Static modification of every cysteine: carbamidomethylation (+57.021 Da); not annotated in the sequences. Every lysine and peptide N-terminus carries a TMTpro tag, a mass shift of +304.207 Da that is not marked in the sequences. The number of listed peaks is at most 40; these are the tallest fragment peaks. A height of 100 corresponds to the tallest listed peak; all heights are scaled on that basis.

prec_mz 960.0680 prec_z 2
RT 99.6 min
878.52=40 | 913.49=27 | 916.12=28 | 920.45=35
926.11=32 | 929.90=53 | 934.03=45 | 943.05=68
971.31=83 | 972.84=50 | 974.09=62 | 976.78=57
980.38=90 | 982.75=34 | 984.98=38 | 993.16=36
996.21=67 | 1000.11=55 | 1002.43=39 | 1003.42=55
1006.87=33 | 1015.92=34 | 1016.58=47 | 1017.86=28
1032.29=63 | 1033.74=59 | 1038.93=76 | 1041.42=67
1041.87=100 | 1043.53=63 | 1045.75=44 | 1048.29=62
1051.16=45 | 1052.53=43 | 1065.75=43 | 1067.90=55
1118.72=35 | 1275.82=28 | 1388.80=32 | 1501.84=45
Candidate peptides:
1. LLLTSAPSLAASPAFR: 0.90
Elemental formula: C82[13C]7H148N20[15N]2O24 | Theoretical neutral mass: 1918.1212 Da | Backbone bonds with an ion: 4 of 15 | Precursor neutral mass: 1918.121 Da | Order taken from the database: T4-A6, P7-R16
Explained peaks: y10 at 1016.58, y13 at 1275.82, y14 at 1388.80, y15 at 1501.84

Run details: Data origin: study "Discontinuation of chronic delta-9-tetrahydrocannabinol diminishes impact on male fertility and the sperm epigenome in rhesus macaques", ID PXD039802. Sample origin: Macaca mulatta. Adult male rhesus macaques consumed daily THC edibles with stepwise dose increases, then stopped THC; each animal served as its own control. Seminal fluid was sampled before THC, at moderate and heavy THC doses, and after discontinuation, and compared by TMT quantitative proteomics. Experimental condition: run type: fraction series; material: seminal fluid; mixed conditions: pre-THC, moderate THC, heavy THC and post-discontinuation samples plus pooled reference. Digestion was done with trypsin. The instrument used was Orbitrap Fusion. Low-resolution MS/MS; allow 0.5 m/z on fragment masses.